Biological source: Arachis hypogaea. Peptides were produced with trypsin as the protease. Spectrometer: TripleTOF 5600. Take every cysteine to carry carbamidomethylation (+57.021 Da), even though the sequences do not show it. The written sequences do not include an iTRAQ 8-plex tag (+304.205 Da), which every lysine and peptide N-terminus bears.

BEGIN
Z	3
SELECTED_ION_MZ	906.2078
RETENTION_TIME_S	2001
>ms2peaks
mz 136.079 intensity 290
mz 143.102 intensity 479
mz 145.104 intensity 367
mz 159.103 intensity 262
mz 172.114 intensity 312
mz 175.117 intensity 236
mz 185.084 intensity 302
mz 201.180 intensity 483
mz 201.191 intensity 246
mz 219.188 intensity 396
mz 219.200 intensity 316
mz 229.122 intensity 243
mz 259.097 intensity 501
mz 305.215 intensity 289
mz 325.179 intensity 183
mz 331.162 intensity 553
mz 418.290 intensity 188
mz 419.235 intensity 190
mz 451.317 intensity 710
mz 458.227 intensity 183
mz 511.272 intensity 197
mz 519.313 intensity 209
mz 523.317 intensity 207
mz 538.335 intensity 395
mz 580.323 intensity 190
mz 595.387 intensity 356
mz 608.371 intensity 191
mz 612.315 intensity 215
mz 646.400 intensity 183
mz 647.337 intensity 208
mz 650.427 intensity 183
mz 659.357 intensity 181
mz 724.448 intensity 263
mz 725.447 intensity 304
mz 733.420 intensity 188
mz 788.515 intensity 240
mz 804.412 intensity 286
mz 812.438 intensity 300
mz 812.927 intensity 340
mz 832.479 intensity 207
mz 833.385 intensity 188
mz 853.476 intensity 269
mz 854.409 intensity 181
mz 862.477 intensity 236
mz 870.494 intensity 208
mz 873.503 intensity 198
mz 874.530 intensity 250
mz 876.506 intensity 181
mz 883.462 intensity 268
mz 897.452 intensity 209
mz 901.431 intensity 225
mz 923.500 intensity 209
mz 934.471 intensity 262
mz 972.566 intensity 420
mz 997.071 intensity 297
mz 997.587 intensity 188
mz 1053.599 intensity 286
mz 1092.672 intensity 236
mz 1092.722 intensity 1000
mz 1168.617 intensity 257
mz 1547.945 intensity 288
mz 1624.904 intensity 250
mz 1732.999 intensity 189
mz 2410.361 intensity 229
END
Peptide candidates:
  KLLEPPYVDSLEWSK, probability 0.50
  KLLEPPYVDSIEWSK, probability 0.50
Labelled peaks for the leading candidate: y1 +K (451.32), y4 +EWS (853.48), y7 +DSL (1168.62), y11++ (812.93), b4 (1092.72), b5++ +P (595.39), b7++ +PY (725.45), b12++ (997.07), y11-NH3++ (804.41), b10-H2O (1733.00)